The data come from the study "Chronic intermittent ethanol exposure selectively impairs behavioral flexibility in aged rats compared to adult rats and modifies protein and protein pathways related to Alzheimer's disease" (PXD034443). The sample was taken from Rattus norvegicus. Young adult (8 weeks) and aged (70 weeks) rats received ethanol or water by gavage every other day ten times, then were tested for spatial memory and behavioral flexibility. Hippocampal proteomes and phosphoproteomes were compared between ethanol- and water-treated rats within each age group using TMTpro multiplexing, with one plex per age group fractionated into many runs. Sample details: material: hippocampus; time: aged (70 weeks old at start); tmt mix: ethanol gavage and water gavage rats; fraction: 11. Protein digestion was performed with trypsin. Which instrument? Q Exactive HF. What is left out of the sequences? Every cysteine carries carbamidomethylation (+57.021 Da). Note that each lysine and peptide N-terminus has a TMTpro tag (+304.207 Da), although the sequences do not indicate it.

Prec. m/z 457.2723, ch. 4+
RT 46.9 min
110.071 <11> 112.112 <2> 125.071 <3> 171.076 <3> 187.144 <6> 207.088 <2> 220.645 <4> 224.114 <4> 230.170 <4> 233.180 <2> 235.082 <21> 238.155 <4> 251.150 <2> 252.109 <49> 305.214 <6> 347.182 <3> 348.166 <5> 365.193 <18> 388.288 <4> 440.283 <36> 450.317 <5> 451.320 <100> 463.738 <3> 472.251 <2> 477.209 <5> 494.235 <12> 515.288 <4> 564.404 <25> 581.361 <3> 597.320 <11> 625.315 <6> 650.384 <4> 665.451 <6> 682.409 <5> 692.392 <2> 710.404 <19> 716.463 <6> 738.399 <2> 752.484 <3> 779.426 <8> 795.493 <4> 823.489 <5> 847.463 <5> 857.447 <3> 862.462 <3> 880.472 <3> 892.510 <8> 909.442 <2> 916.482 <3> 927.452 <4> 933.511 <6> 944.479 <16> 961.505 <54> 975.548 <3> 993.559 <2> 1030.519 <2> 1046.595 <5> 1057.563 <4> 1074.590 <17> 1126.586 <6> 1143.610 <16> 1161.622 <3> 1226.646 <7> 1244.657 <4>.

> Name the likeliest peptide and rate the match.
{"NHLEYLSTLK": 0.98}

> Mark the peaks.
y_1	451.320
b_5	961.505
y_2	564.404
b_6	1074.590
b_7-H2O	1143.610
b_5-NH3	944.479
imm(H)	110.071
a_5	933.511
whole tag	305.214
y_3	665.451
a_6	1046.595
b_6-NH3	1057.563
b_8-H2O	1244.657
b_7	1161.622
y_4	752.484
b_5-H2O(2+)	472.251
int HL	251.150